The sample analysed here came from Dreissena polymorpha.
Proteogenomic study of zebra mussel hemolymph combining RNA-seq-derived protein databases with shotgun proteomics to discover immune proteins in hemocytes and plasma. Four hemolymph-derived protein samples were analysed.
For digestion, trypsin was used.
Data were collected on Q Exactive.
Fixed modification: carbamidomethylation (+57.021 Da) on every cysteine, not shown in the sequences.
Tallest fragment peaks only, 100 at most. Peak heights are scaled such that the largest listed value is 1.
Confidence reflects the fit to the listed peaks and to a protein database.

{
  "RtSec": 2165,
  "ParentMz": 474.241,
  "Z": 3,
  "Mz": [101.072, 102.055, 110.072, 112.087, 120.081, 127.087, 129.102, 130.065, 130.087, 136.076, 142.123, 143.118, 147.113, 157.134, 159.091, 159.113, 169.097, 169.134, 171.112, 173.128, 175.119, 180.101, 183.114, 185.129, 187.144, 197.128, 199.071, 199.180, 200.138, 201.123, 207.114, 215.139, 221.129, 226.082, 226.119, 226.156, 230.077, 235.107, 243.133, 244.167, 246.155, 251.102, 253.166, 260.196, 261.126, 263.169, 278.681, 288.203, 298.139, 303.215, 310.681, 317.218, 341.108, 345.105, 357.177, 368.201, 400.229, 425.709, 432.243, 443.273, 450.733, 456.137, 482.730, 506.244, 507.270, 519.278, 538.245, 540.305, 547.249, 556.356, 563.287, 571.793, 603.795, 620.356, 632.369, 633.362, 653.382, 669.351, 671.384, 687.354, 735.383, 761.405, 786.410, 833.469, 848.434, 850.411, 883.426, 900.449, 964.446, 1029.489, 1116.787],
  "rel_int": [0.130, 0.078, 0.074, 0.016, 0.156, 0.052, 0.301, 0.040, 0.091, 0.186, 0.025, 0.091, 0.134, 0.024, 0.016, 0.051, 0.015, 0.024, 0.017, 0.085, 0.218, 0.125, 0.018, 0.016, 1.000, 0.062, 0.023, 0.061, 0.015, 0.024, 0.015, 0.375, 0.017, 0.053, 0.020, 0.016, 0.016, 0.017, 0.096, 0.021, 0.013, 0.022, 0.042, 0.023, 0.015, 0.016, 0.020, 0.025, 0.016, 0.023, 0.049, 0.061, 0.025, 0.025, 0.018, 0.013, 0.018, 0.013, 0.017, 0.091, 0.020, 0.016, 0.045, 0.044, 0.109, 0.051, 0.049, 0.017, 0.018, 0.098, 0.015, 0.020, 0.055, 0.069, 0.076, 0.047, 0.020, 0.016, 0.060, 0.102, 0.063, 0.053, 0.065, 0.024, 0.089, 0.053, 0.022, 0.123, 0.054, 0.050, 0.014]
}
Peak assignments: {"a2": 187.144, "b2": 215.139, "y1": 175.119, "y8-CH4SO": 900.449, "y4": 507.270, "y5-CH4SO": 556.356, "y4-CH4SO": 443.273, "immonium E": 102.055, "y5": 620.356, "y7-CH4SO": 786.410, "y6": 735.383, "b2-H2O": 197.128, "y6-CH4SO": 671.384, "y10++": 603.795, "y8": 964.446, "y7": 850.411, "y5++": 310.681, "y9-H2O++": 538.245, "y8++": 482.730, "int. NDD": 345.105, "y2": 303.215, "y10-CH4SO++": 571.793, "y5-CH4SO++": 278.681, "y8-CH4SO++": 450.733, "int. LEN": 357.177, "y9++": 547.249, "y3-H2O": 432.243, "immonium R-NH3": 112.087, "y7++": 425.709}
What it could be:
1. TLLENDDLGM(+15.99)KR [99%]
PTMs: oxidation on M10
Formula: C58H101N17O22S
Calculated monoisotopic mass: 1419.7028 Da
Bonds covered: 9 of 11
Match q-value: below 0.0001
Protein's organism: Dreissena polymorpha
Neutral mass: 1419.701 Da